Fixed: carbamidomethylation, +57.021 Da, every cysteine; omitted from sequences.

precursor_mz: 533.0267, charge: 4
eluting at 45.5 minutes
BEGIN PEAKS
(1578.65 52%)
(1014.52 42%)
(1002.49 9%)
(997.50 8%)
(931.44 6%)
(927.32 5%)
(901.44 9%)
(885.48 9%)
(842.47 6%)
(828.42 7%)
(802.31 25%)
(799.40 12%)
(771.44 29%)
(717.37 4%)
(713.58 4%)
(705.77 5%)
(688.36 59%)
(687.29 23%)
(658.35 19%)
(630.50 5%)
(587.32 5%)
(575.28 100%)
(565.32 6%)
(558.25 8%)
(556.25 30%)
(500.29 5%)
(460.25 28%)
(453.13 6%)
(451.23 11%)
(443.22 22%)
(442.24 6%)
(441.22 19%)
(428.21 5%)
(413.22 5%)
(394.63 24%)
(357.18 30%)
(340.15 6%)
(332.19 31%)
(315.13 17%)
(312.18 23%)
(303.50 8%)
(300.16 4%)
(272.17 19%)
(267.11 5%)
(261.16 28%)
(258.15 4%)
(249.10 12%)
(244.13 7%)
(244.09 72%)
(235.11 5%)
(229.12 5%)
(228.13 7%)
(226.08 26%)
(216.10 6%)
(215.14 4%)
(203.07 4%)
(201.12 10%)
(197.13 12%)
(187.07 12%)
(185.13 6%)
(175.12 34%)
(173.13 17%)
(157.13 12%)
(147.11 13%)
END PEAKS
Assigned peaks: 147.11 (y1), 157.13 (internal AI-CO), 185.13 (internal AI), 187.07 (internal DA), 201.12 (internal LD-CO), 203.07 (internal SD), 216.10 (internal QS), 226.08 (internal NE-H2O), 228.13 (b4-NH3^2+), 229.12 (internal LD), 244.09 (internal NE), 244.13 (y2-NH3), 261.16 (y2), 300.16 (internal DAI), 315.13 (internal ADQ), 332.19 (y3), 357.18 (internal INE), 428.21 (internal AINE), 442.24 (y4-H2O), 443.22 (y4-NH3), 460.25 (y4), 558.25 (y5-NH3), 575.28 (y5), 587.32 (b5), 658.35 (b6), 688.36 (y6), 771.44 (b7), 799.40 (y7-NH3), 885.48 (b8), 931.44 (y8), 997.50 (b9-NH3), 1002.49 (y9), 1014.52 (b9)
Possible sequences: {"KKQSDAINELADQLDQANK": "99%"}
Modified residues: none
Precursor error: +0.8 ppm
Matched intensity: 62%
Cleavages seen: 13 of 18
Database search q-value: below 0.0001

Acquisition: Sampled organism(s): Schistosoma mansoni. Recorded for this sample: material: esophageal fragment; time: adult, 45 days after mouse infection. Peptides were produced with trypsin as the protease.